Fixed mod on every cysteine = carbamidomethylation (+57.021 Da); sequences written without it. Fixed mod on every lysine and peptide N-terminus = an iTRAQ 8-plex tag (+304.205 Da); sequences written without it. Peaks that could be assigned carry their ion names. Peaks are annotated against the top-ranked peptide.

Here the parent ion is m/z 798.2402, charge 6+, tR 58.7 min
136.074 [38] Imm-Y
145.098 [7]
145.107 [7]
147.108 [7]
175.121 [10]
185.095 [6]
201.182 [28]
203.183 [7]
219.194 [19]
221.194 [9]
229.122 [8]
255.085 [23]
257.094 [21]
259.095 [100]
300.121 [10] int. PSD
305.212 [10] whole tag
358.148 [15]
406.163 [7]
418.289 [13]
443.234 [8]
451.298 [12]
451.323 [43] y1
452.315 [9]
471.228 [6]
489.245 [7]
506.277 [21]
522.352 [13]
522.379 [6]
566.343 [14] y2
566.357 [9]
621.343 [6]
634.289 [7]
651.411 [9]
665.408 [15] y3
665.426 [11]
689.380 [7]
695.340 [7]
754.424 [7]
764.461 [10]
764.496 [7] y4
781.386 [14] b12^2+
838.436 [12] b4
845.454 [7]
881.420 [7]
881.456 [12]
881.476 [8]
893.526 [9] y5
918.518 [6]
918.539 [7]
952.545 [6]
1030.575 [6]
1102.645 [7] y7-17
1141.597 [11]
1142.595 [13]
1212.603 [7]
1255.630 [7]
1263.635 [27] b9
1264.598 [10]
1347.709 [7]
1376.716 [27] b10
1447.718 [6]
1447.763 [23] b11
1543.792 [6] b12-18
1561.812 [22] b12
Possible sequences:
1) FR(+0.98)NDVPDGGLANVAATVMNLHGFVAPSDYETTLIEVVDK: 0.70
2) FRN(+0.98)DVPDGGLANVAATVMNLHGFVAPSDYETTLIEVVDK: 0.20
Too few site-determining ions to place the modification firmly.
Precursor neutral mass: 4783.398 Da

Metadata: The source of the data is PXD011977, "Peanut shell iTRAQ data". Sample source (organism): Arachis hypogaea. The sample: run type: fraction series; material: shell; extract: high-pH reversed-phase peptide fraction; itraq channels: mixed treatment conditions. Protease: trypsin. Instrument: TripleTOF 5600.